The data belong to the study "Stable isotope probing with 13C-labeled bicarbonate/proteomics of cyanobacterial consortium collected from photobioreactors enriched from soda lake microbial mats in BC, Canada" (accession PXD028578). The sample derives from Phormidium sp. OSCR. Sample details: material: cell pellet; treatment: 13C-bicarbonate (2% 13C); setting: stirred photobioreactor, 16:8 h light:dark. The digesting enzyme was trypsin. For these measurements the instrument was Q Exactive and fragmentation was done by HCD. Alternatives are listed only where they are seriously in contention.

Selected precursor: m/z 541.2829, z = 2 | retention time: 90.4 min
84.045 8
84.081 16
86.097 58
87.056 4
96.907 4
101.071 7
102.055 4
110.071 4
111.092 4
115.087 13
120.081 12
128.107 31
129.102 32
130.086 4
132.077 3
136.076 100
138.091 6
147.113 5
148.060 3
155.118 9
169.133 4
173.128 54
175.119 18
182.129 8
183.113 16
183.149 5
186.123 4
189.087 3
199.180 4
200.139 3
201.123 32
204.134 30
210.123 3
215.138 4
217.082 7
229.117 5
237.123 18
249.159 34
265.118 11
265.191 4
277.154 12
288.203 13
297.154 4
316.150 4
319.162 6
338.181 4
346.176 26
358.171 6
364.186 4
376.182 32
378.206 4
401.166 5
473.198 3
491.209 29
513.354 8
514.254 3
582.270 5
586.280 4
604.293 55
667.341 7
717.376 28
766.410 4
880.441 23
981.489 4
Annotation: Imm-Y 136.076; Imm-L/I 86.097; y1+ 175.119; y2+ 288.203; Imm-E-H2O 84.045; b2+ 217.082; y5+ 667.341; y6+ 766.410; Imm-E 102.055; b3+ 316.150; a2+ 189.087
First choice: TDVVYSEIR
Certainty: highly likely
Modified residues: none; Molecular formula: C47H76N12O17; Error: +5.6 ppm; Matched intensity: 25%; Observed mass: 1080.551 Da; Residues the ladder does not order: T1-D2, Y5-E7